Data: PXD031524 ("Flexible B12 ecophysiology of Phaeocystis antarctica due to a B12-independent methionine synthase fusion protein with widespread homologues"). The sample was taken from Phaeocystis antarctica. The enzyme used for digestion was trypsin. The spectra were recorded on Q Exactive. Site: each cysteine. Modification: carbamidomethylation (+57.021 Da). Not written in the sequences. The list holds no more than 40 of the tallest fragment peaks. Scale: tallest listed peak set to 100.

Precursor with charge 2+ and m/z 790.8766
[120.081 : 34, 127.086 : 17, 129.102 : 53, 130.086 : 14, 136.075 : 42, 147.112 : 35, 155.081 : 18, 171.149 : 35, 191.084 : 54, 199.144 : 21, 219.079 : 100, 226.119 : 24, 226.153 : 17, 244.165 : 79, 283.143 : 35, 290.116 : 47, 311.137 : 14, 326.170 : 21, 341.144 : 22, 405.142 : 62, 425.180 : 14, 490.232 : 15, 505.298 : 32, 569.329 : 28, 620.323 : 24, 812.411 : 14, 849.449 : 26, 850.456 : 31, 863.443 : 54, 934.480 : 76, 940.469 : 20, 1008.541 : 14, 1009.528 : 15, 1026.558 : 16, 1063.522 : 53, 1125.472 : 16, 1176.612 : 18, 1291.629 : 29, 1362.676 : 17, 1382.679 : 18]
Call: M[Oxidation]AADLEAGSVDSSALK
Estimated confidence: confident
Precursor mass error: -0.8 ppm
Matched intensity: 57%
Protein match: ATP synthase subunit d, mitochondrial (PANT1444_LOCUS17895, A0A7S0HXQ8)
Protein positions: 53-68
Observed mass: 1579.739 Da
Residues the ladder does not order: M1-A2, G8-V10, S12-L15
What each peak is: 147.112 is y1, 505.298 is y5, 620.323 is y6, 863.443 is y9, 934.480 is y10, 1063.522 is y11, 1176.612 is y12, 1291.629 is y13, 1362.676 is y14, 219.079 is b2, 290.116 is b3, 405.142 is b4, 129.102 is y1-H2O, 130.086 is y1-NH3, 155.081 is b2-CH4SO, 226.119 is b3-CH4SO, 341.144 is b4-CH4SO, 191.084 is a2